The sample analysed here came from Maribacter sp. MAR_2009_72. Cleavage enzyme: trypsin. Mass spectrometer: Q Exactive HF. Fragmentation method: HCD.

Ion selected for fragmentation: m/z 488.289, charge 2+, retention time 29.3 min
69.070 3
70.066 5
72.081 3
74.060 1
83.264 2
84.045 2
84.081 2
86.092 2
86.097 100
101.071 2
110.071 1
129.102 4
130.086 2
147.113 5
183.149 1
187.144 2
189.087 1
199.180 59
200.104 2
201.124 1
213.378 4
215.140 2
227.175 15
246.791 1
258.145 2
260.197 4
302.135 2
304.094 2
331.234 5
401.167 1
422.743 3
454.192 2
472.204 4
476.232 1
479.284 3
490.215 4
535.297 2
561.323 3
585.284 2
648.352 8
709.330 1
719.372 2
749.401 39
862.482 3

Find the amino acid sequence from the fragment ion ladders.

The precursor is at m/z 488.289, its charge is 2+, and its neutral mass is 974.563 Da.

y series (read from the C-terminus; start 19.018, water plus a proton):
y1 147.113: +128.095 = K
y2 260.197: +113.084 = L/I
y3 331.234: +71.037 = A
y5 561.323: +230.089 = a gap that fits E + T, or M + V (order open)
y6 648.352: +87.029 = S
y7 749.401: +101.049 = T
y8 862.482: +113.081 = L/I
The whole peptide (MH+) lies 113.09 above the last y ion, matching L/I

Reading, N- to C-terminus: LLTS[230.089 Da]ALK (unresolved stretches are given as masses). L is written for L/I.

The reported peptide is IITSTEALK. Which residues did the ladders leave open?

- TE: calculated 230.090, observed 230.089
Total: 974.565 Da calculated, 974.563 Da from the precursor.

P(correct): 0.99
Assigned peaks:
147.11 → y1
260.20 → y2
331.23 → y3
561.32 → y5
648.35 → y6
749.40 → y7
862.48 → y8
227.18 → b2
129.10 → y1-H2O
130.09 → y1-NH3
422.74 → y8-H2O²⁺
199.18 → a2
479.28 → precursor-H2O²⁺
187.14 → int(IT-CO)
189.09 → int(TS)
215.14 → int(IT)
302.14 → int(TEA)
74.06 → imm T
84.05 → imm E-H2O
84.08 → imm K-NH3
86.10 → imm L/I